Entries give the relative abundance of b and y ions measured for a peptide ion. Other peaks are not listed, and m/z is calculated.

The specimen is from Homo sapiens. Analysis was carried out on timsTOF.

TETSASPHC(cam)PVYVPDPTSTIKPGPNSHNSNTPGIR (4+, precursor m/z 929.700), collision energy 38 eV
231.098 348 b2
332.145 348 b3
490.214 478 b5
534.724 751 b10++
543.325 682 y5
577.246 540 b6
584.259 223 b11++
665.790 478 b12++
715.324 465 b13++
744.400 999 y7
811.358 316 b8
844.945 490 y16++
858.443 285 y8
895.469 677 y17++
920.415 385 b17++
938.985 565 y18++
989.509 434 y19++
1038.035 329 y20++
1070.996 664 b20++
1095.549 559 y21++
1144.075 794 y22++
1167.510 608 b11
1193.609 391 y23++
1330.573 174 b12
1429.642 285 b13
1429.674 335 b27++
1688.883 211 y16

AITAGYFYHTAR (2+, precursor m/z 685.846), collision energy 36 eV
286.176 880 b3
347.204 412 y3
414.235 898 b5
484.263 687 y4
577.298 999 b6
647.326 752 y5
724.366 614 b7
794.394 596 y6
957.458 367 y7
1014.479 660 y8
1024.489 477 b9
1085.516 752 y9
1125.536 403 b10
1186.564 550 y10
1196.573 431 b11

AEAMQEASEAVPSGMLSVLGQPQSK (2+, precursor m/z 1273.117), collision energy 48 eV
459.256 742 y4
531.223 999 b5
644.336 695 y6
731.303 999 b7
757.420 619 y7
818.335 552 b8
943.521 619 y9
947.378 790 b9
1018.415 647 b10
1117.483 666 b11
1214.536 704 b12
1428.752 495 y14
1598.857 342 y16
1602.714 314 b16

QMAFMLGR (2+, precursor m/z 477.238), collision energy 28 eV
232.140 64 y2
260.106 66 b2
331.143 184 b3
345.224 239 y3
476.265 639 y4
623.333 424 y5
694.370 999 y6
722.336 78 b6
825.411 129 y7

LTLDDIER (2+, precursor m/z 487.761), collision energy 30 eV
304.162 205 y2
417.246 392 y3
532.273 145 y4
647.299 761 y5
760.384 999 y6
861.431 527 y7

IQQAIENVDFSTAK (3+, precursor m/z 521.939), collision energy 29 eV
334.666 921 y6++
384.200 441 y7++
661.833 811 y12++
668.325 999 y6
767.393 396 y7
797.415 720 b7
881.436 357 y8
896.484 772 b8

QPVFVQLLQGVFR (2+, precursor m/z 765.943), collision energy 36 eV
322.187 295 y2
325.187 400 b3
421.256 438 y3
472.255 328 b4
478.277 352 y4
606.336 357 y5
699.382 461 b6
719.420 319 y6
812.466 347 b7
832.504 999 y7
925.551 471 b8
960.562 271 y8
1059.631 428 y9
1206.699 262 y10
1305.768 219 y11

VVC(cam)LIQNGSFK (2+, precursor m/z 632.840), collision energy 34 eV
359.175 537 b3
438.235 295 y4
472.259 704 b4
552.278 718 y5
585.343 463 b5
680.336 309 y6
793.420 999 y7
884.466 235 b8
906.504 965 y8
1066.535 603 y9
1165.603 309 y10

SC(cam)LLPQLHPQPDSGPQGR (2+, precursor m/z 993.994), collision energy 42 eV
361.154 841 b3
571.291 613 b5
601.305 999 y6
699.349 534 b6
949.492 742 b8
1038.496 643 y10
1175.555 682 y11
1386.683 366 b12

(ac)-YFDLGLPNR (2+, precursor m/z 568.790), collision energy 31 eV
289.162 290 y2
353.150 304 b2
386.215 405 y3
468.177 506 b3
499.299 323 y4
556.320 999 y5
581.261 202 b4
638.282 176 b5
669.404 607 y6
751.366 274 b6
784.431 460 y7
931.500 382 y8

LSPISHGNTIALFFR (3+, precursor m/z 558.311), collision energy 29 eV
298.176 294 b3
322.187 320 y2
469.256 349 y3
546.296 618 b11++
582.340 370 y4
588.320 556 y10++
631.836 203 y11++
653.377 436 y5
676.372 999 b13++
688.378 370 y12++
736.904 534 y13++
766.461 483 y6
780.420 585 y14++
867.509 174 y7
907.463 189 b9
1038.573 370 y9
1091.584 225 b11
1175.632 142 y10
1262.664 145 y11

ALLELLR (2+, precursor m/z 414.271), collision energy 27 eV
288.203 535 y2
298.213 389 b3
401.287 999 y3
427.255 207 b4
530.330 641 y4
643.414 484 y5
756.498 535 y6

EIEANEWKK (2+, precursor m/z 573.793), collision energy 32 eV
243.134 999 b2
275.208 638 y2
372.177 694 b3
443.214 833 b4
461.287 444 y3
557.257 652 b5
590.330 375 y4
686.299 257 b6
704.373 479 y5
775.410 590 y6
904.452 867 y7
1000.473 166 b8
1017.536 215 y8

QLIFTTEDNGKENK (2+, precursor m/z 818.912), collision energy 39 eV
355.234 999 b3
390.198 338 y3
502.302 588 b4
689.358 514 y6
804.385 786 y7
933.427 639 y8
1034.475 646 y9
1135.523 492 y10
1282.591 404 y11